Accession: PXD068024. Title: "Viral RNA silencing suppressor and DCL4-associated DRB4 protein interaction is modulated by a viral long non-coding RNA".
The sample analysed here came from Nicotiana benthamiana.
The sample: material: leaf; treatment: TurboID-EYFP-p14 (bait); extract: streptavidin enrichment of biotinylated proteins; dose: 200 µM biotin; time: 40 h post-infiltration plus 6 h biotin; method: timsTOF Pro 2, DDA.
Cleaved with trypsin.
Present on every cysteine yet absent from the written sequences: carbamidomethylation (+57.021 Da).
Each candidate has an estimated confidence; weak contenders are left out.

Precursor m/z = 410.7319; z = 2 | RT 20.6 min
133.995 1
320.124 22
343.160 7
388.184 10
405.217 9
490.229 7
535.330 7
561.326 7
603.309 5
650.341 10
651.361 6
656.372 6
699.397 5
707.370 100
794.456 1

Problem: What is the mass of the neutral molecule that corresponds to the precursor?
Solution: In daltons, 819.449, from (m/z − 1.00728) × 2.

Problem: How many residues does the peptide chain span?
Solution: 8 residues long.

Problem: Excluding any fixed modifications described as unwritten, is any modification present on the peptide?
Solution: No, there is none to report.

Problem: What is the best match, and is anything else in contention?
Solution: LGDFGLAK
P(correct): 0.85
Also possible: IGDFGIAK (prob. 0.05); IGDFGLAK (prob. 0.05)
The I/L forms fit the peaks equally well.

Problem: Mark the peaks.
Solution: 320.124 int(GDF), 490.229 b5, 535.330 y5, 603.309 b6, 650.341 y6, 707.370 y7

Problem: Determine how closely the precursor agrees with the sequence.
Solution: From the calculated m/z, 410.7318, an error of +0.2 ppm follows.

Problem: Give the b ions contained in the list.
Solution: b5 and b6.